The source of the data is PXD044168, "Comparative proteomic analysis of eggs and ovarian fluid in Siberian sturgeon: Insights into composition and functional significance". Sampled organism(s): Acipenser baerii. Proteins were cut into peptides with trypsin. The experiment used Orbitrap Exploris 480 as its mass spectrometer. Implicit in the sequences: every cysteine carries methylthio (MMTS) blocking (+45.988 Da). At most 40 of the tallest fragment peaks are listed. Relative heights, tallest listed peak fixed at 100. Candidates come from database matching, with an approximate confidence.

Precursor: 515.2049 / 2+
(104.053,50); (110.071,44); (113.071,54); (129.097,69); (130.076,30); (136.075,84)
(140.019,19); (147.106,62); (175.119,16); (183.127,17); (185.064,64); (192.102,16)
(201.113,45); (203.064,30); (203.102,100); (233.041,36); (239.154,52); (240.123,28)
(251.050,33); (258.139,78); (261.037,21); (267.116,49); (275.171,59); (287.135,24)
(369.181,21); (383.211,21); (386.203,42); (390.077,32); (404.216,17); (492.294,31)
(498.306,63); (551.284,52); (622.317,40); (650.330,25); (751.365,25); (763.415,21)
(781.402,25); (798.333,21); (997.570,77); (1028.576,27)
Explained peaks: a2 (251.050), b2-H2O (261.037), y2 (275.171), y3-H2O (386.203), b3-H2O (390.077), y3 (404.216), y4 (551.284), y5 (622.317), y6 (751.365)
Best hit: ECEAFEQK (prob. 99%)
PTMs: only the fixed ones; Molecular formula: C42H64N10O16S2; Calculated monoisotopic mass: 1028.3943 Da; Backbone bonds with an ion: 5 of 7; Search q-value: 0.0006; Neutral mass: 1028.395 Da; Order taken from the database: E1-C2, Q7-K8